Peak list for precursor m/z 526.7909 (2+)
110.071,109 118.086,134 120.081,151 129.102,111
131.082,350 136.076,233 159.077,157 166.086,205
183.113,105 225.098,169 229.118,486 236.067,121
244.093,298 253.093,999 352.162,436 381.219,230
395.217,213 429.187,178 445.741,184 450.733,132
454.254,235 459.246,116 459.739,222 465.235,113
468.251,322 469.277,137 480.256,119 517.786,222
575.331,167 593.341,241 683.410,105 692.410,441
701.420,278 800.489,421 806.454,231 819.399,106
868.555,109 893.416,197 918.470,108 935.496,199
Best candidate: DHVKLVNEV
Posterior probability: 0.99
Runners-up: nothing close
Modifications: none
Elemental formula: C46H77N13O15
Theoretical neutral mass: 1051.5662 Da
Share of listed intensity explained: 68%
Bond coverage: 8 of 8
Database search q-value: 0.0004
Measured neutral mass: 1051.567 Da
Peak annotations:
110.071,109(Imm-H) 118.086,134(y1) 120.081,151(?) 129.102,111(?)
131.082,350(?) 136.076,233(?) 159.077,157(?) 166.086,205(?)
183.113,105(?) 225.098,169(a2) 229.118,486(y2-H2O) 236.067,121(?)
244.093,298(NE internal) 253.093,999(b2) 352.162,436(b3) 381.219,230(?)
395.217,213(b7-NH3++) 429.187,178(?) 445.741,184(?) 450.733,132(?)
454.254,235(?) 459.246,116(b8-H2O++) 459.739,222(b8-NH3++) 465.235,113(?)
468.251,322(b8++) 469.277,137(y8++) 480.256,119(b4) 517.786,222(precursor-H2O++)
575.331,167(b5-H2O) 593.341,241(b5) 683.410,105(y6-H2O) 692.410,441(b6)
701.420,278(y6) 800.489,421(y7) 806.454,231(b7) 819.399,106(?)
868.555,109(?) 893.416,197(?) 918.470,108(b8-NH3) 935.496,199(b8)

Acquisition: The biological source of the sample is Homo sapiens. The sample: extract: HLA-I bound peptides (immunoprecipitation). Sample preparation did not include digestion with a protease. The mass spectrometer used was Orbitrap Fusion Lumos, with HCD as the fragmentation method.